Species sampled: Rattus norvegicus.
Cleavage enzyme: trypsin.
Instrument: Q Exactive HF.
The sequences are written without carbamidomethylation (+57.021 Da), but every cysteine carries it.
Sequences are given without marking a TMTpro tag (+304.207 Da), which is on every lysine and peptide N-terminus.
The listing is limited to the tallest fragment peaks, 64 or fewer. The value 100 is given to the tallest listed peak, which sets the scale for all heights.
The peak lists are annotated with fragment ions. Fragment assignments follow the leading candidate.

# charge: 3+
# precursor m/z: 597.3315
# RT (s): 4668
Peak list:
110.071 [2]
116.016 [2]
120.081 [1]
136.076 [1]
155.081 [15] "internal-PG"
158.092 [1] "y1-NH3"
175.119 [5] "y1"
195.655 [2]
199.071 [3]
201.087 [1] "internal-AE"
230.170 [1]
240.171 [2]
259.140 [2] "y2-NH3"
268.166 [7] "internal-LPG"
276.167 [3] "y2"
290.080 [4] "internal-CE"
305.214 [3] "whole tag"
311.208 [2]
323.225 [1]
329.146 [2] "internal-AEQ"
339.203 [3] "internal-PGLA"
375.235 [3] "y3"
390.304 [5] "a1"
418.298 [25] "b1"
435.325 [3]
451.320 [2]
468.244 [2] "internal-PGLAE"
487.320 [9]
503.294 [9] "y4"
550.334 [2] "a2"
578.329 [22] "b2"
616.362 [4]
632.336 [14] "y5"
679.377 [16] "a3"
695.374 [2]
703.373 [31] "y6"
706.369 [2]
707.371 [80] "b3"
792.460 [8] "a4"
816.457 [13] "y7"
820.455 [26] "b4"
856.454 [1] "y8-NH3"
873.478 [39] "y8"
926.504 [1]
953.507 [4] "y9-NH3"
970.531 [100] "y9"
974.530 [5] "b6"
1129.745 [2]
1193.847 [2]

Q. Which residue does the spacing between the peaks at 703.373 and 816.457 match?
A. gap=113.084; residue=leucine or isoleucine (L/I); residue mass=113.084

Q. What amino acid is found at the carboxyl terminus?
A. R, that is, arginine.

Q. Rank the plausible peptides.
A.
  ICELPGLAEQVTR	99%